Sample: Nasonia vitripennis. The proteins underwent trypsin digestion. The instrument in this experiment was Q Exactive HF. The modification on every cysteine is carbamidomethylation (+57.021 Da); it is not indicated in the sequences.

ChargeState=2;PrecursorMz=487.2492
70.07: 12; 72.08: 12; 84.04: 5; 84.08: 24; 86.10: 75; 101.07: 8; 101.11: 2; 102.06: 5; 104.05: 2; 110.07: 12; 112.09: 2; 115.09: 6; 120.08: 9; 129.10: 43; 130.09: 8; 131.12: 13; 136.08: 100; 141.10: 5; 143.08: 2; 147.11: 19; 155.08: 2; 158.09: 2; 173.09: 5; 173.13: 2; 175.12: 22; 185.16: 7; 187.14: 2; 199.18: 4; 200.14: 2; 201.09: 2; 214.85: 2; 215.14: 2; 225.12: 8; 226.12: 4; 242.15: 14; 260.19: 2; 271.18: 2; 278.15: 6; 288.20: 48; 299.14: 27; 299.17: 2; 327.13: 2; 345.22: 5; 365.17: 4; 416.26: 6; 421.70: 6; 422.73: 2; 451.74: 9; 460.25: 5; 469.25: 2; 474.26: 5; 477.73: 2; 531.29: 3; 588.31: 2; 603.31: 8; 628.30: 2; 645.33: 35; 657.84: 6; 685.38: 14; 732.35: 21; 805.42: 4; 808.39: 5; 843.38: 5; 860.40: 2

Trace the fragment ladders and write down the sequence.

The precursor sits at m/z 487.2492 with charge 2+, so the neutral mass is 972.484 Da.

From the C-terminus, the y series, with water plus one proton (19.018) as its origin:
y1 175.12: +156.10 = R
y2 288.20: +113.08 = L/I
y ion 474.26: +186.06 = possibly W, or A + D, or E + G (order not shown)
y ion 603.31: +129.05 = E
y ion 732.35: +129.04 = E
y ion 860.40: +128.05 = Q
From the end of the y ladder to the whole peptide (MH+): 113.09 = L/I

What the steps support is LQEE(186.06 Da)LR; they leave the rest open. I and L are not distinguished.

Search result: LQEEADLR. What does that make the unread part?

186.06 = AD (calculated 186.064)
The peptide's calculated mass is 972.488 Da.

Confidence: secure
Peak identities: imm. E-H2O 84.04 | imm. L/I 86.10 | imm. Q 101.07 | imm. E 102.06 | imm. R-NH3 112.09 | y1-NH3 158.09 | y1 175.12 | b2-NH3 225.12 | b2 242.15 | y2-NH3 271.18 | y2 288.20 | y7-H2O^2 421.70 | y4 474.26 | y5 603.31 | y6 732.35 | y7-NH3 843.38 | y7 860.40
Apparently also in the isolation window: YYGQDAVR, charge 2, m/z 486.23; its peaks: b2 327.13 | y3 345.22 | y4 460.25 | y5 588.31 | y6 645.33 | y7 808.39